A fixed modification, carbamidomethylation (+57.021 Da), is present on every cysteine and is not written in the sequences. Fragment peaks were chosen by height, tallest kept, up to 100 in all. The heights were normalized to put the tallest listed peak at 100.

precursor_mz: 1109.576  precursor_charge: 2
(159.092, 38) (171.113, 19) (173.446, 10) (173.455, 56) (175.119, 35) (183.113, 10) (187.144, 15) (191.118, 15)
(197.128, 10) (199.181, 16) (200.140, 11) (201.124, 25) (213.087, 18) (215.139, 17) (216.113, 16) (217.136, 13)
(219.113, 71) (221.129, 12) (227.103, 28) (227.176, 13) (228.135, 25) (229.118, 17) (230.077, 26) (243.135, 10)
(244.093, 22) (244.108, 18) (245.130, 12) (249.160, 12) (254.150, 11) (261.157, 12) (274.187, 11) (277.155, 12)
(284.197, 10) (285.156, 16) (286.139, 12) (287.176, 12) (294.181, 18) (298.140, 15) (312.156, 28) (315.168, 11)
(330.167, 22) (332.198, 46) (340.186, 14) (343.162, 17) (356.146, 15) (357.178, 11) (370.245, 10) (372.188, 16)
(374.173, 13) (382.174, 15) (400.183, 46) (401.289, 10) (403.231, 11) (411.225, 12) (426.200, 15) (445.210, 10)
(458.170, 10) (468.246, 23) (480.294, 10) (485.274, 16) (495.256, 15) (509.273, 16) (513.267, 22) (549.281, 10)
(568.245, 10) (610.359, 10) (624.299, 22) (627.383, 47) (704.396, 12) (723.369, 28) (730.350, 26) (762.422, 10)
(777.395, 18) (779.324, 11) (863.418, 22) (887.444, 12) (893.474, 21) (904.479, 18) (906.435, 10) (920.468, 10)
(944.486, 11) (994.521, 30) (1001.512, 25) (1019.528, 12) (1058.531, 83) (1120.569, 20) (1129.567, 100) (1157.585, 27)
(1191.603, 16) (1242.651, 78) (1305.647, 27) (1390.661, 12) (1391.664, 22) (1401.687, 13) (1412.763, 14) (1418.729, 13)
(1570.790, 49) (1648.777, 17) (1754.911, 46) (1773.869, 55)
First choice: FAILPEELNATIEMKDEVR
ID confidence: high
Monoisotopic mass: 2217.1351 Da; Matched intensity: 19%; Cleavages seen: 13 of 18; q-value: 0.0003; From protein: Inner membrane protein CreD (HMPREF0397_1237, D5RDF2); Taxon: Fusobacterium nucleatum; Observed mass: 2217.137 Da
Labelled peaks:
* 219.113 = b2
* 1773.869 = y15
* 332.198 = b3
* 175.119 = y1
* 1305.647 = y11
* 1001.512 = y8-H2O
* 1120.569 = y9
* 777.395 = y6
* 1191.603 = y10
* 191.118 = a2
* 1418.729 = y12
* 1019.528 = y8
* 887.444 = y15^2+
* 274.187 = y2
* 403.231 = y3
* 906.435 = y7

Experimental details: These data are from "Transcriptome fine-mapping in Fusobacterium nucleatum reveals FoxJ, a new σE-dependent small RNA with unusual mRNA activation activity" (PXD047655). Material from Fusobacterium nucleatum subsp. nucleatum ATCC 23726 was analysed. Recorded for this sample: strain: ATCC 23726; material: cells; genome: NZ_CP028109.1. Proteins were subjected to digestion with trypsin. Spectra were recorded on Orbitrap Fusion using HCD fragmentation.